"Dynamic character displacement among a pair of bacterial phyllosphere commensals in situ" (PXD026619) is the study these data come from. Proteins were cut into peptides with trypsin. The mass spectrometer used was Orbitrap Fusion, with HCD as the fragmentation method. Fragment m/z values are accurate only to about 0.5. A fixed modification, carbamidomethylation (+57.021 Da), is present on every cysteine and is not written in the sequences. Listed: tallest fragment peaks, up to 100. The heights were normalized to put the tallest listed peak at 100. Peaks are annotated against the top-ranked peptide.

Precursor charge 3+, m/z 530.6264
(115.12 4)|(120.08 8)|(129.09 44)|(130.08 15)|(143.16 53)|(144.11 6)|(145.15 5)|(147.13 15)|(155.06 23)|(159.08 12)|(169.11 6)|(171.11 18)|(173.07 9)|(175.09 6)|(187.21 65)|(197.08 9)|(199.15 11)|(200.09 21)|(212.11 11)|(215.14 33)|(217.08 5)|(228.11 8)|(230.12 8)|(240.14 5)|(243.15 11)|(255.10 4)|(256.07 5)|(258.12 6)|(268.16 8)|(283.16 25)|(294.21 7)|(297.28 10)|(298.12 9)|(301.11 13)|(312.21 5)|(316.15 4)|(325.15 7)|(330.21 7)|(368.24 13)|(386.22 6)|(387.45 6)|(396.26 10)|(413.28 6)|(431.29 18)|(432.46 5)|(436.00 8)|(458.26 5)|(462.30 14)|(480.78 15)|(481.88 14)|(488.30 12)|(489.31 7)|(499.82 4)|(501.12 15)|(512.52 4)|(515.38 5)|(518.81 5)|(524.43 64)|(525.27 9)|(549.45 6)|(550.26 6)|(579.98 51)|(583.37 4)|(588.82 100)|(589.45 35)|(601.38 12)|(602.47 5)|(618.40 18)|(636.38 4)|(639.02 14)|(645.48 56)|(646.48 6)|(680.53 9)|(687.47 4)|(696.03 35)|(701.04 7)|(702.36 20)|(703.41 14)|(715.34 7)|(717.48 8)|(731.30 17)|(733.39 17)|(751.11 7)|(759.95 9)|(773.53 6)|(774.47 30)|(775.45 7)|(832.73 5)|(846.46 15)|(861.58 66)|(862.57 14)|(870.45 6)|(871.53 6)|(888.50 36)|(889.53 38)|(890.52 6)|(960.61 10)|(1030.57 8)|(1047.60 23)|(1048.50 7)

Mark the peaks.
y1 (147.13); y2 (294.21); y4 (462.30); y5 (618.40); y6 (717.48); y7 (774.47); y8 (861.58); y8 2+ (431.29); y9 (960.61); y9 2+ (480.78); y10 (1047.60); y10 2+ (524.43); y11 2+ (588.82); y12 2+ (645.48); y13 2+ (696.03); y14 2+ (731.30); y14 3+ (488.30); y15 2+ (759.95); b2 (129.09); b3 (200.09); b4 (301.11); y5-NH3 (601.38); y10-NH3 (1030.57); y11-H2O 2+ (579.98); b4-H2O (283.16); b5-H2O (396.26); imm(F) (120.08); y5-NH3 13C (602.47); y7 13C (775.45); y8 13C (862.57); y10 13C (1048.50)

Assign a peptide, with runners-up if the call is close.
{"AGATIESVSGVRPAFK": 0.99}

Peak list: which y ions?
y1, y2, y4, y5, y6, y7, y8, y9, y10, y11, y12, y13, y14 and y15.